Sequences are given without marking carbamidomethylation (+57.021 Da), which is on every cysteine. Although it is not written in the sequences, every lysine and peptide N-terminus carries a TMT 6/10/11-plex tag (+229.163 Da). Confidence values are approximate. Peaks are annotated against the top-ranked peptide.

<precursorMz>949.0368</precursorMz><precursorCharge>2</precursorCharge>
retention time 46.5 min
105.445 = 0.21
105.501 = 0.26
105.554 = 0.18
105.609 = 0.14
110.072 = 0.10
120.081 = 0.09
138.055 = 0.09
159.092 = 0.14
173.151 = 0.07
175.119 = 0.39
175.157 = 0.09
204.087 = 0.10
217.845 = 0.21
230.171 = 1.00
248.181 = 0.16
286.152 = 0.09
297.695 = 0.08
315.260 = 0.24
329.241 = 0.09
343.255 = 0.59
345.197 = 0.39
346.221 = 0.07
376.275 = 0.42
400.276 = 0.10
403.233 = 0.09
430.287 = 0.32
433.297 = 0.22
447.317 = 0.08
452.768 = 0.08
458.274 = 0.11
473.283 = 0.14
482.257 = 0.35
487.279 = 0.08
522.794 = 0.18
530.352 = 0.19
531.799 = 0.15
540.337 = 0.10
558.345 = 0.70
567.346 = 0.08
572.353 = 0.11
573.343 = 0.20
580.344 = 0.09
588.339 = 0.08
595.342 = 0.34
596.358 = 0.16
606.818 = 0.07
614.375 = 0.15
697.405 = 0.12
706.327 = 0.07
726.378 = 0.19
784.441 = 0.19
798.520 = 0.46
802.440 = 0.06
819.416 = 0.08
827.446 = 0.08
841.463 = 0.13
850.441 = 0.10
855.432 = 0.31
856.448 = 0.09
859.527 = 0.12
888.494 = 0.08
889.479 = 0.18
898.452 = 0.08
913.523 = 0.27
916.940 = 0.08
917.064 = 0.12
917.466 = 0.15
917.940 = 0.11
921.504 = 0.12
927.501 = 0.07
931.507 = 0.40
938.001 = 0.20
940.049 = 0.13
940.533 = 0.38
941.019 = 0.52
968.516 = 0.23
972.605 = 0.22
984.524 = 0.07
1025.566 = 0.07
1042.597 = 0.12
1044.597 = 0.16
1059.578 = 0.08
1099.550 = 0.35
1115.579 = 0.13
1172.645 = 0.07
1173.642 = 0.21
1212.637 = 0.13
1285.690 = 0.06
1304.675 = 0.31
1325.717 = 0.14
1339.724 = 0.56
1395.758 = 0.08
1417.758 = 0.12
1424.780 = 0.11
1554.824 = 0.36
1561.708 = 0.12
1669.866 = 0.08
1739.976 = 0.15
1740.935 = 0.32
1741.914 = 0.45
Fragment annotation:
ion	m/z
y(1)	175.119
y(4)	473.283
y(5)	572.353
y(7)	798.520
y(9)	1042.597
y(12)	1339.724
y(14)	1554.824
b(1)	343.255
b(2)	430.287
b(3)	558.345
b(7)	984.524
b(8)	1099.550
b(9)	1212.637
b(10)	1325.717
b(11)	1424.780
y(2)-NH3	286.152
y(9)-NH3	1025.566
b(3)-H2O	540.337
a(1)	315.260
a(3)	530.352
tag ion	230.171
Match: LSQPAEEDLIVGLQR
Certainty: 99%
Mods: only the fixed ones | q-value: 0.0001 | Species: Rattus norvegicus | Observed mass: 1896.059 Da | Stretches of unproven order: P4-E6, G12-Q14
Looks chimeric with: DHIMEIFSTYGK/2 at m/z 950.01, with y(1) 376.275, y(2) 433.297, b(2) 482.257, b(3) 595.342, y(3) 596.358, y(4) 697.405, b(4) 726.378, y(5) 784.441, y(6) 931.507, y(7) 1044.597, b(7) 1115.579, y(8) 1173.642, y(9) 1304.675, y(10) 1417.758

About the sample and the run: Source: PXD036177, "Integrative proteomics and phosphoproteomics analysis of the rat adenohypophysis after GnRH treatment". Species of origin: Rattus norvegicus. Experimental condition: material: adenohypophysis; multiplexed conditions: negative control and GnRH (gonadorelin) treated. The protease used was trypsin. MS/MS on Q Exactive HF, fragmentation by HCD.